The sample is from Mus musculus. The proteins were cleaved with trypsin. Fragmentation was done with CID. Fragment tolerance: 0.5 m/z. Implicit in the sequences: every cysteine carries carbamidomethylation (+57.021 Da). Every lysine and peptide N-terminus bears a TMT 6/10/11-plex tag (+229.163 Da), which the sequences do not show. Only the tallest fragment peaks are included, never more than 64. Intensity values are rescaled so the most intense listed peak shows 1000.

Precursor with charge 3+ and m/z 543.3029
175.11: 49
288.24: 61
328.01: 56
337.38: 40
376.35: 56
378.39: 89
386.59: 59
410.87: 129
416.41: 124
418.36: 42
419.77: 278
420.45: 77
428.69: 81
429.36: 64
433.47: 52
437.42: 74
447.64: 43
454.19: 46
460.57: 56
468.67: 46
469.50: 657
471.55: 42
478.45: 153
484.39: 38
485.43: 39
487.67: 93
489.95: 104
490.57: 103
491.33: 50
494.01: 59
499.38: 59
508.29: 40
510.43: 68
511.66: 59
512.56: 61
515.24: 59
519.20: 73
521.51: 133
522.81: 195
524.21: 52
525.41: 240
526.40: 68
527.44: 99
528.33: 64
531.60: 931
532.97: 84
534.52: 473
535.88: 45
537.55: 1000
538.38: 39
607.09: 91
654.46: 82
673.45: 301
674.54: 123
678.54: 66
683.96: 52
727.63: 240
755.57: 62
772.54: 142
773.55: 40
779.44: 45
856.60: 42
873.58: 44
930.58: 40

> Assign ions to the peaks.
y1 +R = 175.11, y2 +L = 288.24, y3 +Q = 416.41, y5 +QE = 673.45, y6 +V = 772.54, y7 +T = 873.58, y7(2+) = 437.42, y8(2+) +T = 487.67, b2 +AQ = 429.36, b5 +PGA = 654.46, b6 +T = 755.57, b7 +T = 856.60, b8(2+) +V = 478.45, b10(2+) +QE = 607.09, b12(2+) +QL = 727.63, y4-H2O = 527.44, b7-H2O(2+) = 419.77, b8-H2O(2+) = 469.50, precursor-H2O(3+) = 537.55, y5 iso1 = 674.54, y6 iso1 = 773.55

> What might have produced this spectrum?
AQPGATTVQEQLR
P(correct): 99%

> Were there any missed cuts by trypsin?
None were missed.

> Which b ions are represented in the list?
b2, b5, b6, b7, b8, b10 and b12.

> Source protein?
5'-3' exonuclease PLD4 (Pld4, Q8BG07), residues 465 to 477.

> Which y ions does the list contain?
y1, y2, y3, y5, y6, y7 and y8.